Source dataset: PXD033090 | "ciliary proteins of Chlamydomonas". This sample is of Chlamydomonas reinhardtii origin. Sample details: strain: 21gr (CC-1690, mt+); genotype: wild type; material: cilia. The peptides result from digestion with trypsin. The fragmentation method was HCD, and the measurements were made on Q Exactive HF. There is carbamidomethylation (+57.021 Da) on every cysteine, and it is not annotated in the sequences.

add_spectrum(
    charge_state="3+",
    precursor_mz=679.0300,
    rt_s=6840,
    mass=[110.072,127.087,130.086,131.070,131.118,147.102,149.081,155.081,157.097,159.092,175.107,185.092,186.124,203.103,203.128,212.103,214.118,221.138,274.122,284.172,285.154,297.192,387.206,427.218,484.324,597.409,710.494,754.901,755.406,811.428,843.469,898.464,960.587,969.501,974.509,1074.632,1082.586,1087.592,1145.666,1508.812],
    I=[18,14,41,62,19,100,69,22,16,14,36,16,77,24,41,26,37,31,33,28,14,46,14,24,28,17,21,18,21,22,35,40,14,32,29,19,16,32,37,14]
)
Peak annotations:
284.172	y(2)
811.428	y(7)
898.464	y(8)
969.501	y(9)
1082.586	y(10)
754.901	y(14)++
203.103	b(2)
130.086	y(1)-NH3
185.092	b(2)-H2O
175.107	a(2)
212.103	internal-GPG
427.218	internal-PTVE
110.072	immonium H
755.406	y(14)++ isotope
Ranking:
* TTGPGLPTVELASGLDELHK | good, 90%
Modified residues: none | Matched intensity: 30% | Cleavages seen: 7 of 19 | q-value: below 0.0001 | Measured neutral mass: 2034.068 Da | Order not shown by the fragments: G3-L6, P7-E10, G14-L18, H19-K20